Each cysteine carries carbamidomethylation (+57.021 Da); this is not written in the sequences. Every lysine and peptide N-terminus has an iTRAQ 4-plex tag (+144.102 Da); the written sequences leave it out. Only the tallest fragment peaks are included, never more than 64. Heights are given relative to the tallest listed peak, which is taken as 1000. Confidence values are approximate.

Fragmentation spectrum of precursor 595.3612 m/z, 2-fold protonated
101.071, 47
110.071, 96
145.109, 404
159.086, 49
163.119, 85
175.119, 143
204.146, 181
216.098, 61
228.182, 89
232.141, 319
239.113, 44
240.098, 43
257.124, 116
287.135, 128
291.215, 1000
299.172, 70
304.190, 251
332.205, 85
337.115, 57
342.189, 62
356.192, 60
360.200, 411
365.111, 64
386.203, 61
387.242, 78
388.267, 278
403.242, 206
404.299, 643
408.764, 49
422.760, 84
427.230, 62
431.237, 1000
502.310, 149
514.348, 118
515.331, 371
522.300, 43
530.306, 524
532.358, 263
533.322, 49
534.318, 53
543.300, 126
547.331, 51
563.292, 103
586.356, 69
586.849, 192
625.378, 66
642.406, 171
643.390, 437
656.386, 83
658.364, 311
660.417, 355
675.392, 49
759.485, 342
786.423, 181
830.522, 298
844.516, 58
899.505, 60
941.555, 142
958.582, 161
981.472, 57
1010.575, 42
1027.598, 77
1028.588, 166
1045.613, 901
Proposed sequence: SQAVQQLK, 99%
Calculated mass: 1188.7070 Da; Precursor mass error: +0.7 ppm; Share of listed intensity explained: 71%; Backbone bonds with an ion: 7 of 7; Protein match: Lysine--tRNA ligase (Kars1, Q99MN1); Protein's organism: Mus musculus; Neutral mass: 1188.708 Da; Residues whose order the peaks leave open: none
Peak annotations:
101.071, 47 immonium Q
110.071, 96 none
145.109, 404 cleaved tag
159.086, 49 none
163.119, 85 none
175.119, 143 none
204.146, 181 a_1
216.098, 61 none
228.182, 89 none
232.141, 319 b_1
239.113, 44 none
240.098, 43 none
257.124, 116 internal-QQ
287.135, 128 none
291.215, 1000 y_1
299.172, 70 internal-QAV
304.190, 251 none
332.205, 85 a_2
337.115, 57 none
342.189, 62 b_2-H2O
356.192, 60 internal-VQQ
360.200, 411 b_2
365.111, 64 none
386.203, 61 none
387.242, 78 none
388.267, 278 none
403.242, 206 a_3
404.299, 643 y_2
408.764, 49 none
422.760, 84 none
427.230, 62 internal-QAVQ
431.237, 1000 b_3
502.310, 149 a_4
514.348, 118 y_3-H2O
515.331, 371 y_3-NH3
522.300, 43 none
530.306, 524 b_4
532.358, 263 y_3
533.322, 49 none
534.318, 53 none
543.300, 126 none
547.331, 51 none
563.292, 103 none
586.356, 69 p-H2O^2+
586.849, 192 p-NH3^2+
625.378, 66 none
642.406, 171 y_4-H2O
643.390, 437 y_4-NH3
656.386, 83 none
658.364, 311 b_5
660.417, 355 y_4
675.392, 49 none
759.485, 342 y_5
786.423, 181 b_6
830.522, 298 y_6
844.516, 58 none
899.505, 60 b_7
941.555, 142 y_7-NH3
958.582, 161 y_7
981.472, 57 none
1010.575, 42 none
1027.598, 77 none
1028.588, 166 none
1045.613, 901 none

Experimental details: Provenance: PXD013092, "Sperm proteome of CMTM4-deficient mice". The specimen is from Mus musculus. The sample: material: sperm; itraq mix: Cmtm4 knockout and wild type. Protease: trypsin. The instrument used was Q Exactive.